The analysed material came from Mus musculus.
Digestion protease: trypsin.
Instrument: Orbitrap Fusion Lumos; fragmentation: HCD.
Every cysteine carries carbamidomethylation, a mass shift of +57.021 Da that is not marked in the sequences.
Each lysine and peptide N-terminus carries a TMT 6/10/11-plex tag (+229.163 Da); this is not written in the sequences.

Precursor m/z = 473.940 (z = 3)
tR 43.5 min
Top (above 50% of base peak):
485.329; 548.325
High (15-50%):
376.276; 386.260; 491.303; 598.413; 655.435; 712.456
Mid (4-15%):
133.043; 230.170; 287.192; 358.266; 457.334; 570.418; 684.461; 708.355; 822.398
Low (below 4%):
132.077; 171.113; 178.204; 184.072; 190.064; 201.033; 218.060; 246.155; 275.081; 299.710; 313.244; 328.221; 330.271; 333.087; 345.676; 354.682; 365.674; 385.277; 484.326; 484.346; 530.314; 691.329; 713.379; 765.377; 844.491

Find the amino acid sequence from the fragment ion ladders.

Since the precursor at m/z 473.940 has charge 3+, its neutral mass is 1418.798 Da.

The y-ion series, read from the C-terminus, with a start of 19.018 (water plus a proton):
y1 376.276: +357.258 = K(+229.16)
y2 491.303: +115.027 = D
y3 548.325: +57.022 = G
y4 708.355: +160.030 = C(+57.02)
y5 765.377: +57.022 = G
y6 822.398: +57.021 = G
From the final y ion to the whole peptide (MH+): 597.41 = an open gap

From the N-terminus, the b series, with one proton (1.007) as its origin:
b1 287.192: +286.185 = G with the terminal +229.16
b2 386.260: +99.068 = V
b3 485.329: +99.069 = V
b4 598.413: +113.084 = L/I
b5 655.435: +57.022 = G
b6 712.456: +57.021 = G

So the match is GVVLGGCGDK, and its mass works out to 1418.796 Da. The masses do not tell L from I, so that choice is not read from the ladders.

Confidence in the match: 99%
Labelled peaks:
376.28 y1+
491.30 y2+
246.16 y2++
548.33 y3+
708.36 y4+
354.68 y4++
765.38 y5+
822.40 y6+
287.19 b1+
386.26 b2+
485.33 b3+
598.41 b4+
655.44 b5+
712.46 b6+
530.31 y3-H2O+
691.33 y4-NH3+
345.68 y4-H2O++
358.27 a2+
457.33 a3+
570.42 a4+
684.46 a6+
171.11 int. LG
190.06 int. GC-CO
218.06 int. GC
275.08 int. GGC
333.09 int. CGD
133.04 immonium C(cam)
230.17 tag ion